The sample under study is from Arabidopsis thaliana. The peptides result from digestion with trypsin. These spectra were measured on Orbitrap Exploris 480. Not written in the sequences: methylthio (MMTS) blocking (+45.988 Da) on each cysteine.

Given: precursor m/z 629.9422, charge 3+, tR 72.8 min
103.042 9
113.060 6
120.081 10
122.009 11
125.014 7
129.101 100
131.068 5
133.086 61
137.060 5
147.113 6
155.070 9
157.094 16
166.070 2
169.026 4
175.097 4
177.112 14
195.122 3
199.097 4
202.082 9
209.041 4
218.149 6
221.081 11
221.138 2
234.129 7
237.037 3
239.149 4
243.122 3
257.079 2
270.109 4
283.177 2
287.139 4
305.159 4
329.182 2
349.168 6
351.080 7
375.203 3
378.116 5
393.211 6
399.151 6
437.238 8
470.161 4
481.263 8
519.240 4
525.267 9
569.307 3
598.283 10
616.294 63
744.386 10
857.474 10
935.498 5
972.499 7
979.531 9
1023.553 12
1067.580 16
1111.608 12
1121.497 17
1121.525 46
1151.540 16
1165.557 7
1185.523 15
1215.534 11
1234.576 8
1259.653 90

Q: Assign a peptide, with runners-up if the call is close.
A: GVCSNFLCDLKPGDEAK, near certain

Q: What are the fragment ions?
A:
147.113  y1
218.149  y2
519.240  y5
616.294  y6
744.386  y7
857.474  y8
972.499  y9
1121.497  y10
1234.576  y11
157.094  b2
329.182  y3-H2O
598.283  y6-H2O
129.101  a2
270.109  internal-PGD
283.177  internal-KPG
351.080  internal-CSN
375.203  internal-NFL
378.116  internal-LCD
399.151  internal-PGDE
120.081  imm(F)

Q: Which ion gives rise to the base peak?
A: The peak at m/z 129.101 belongs to a2, i.e. the first 2 residues (GV), charge 1+, minus CO.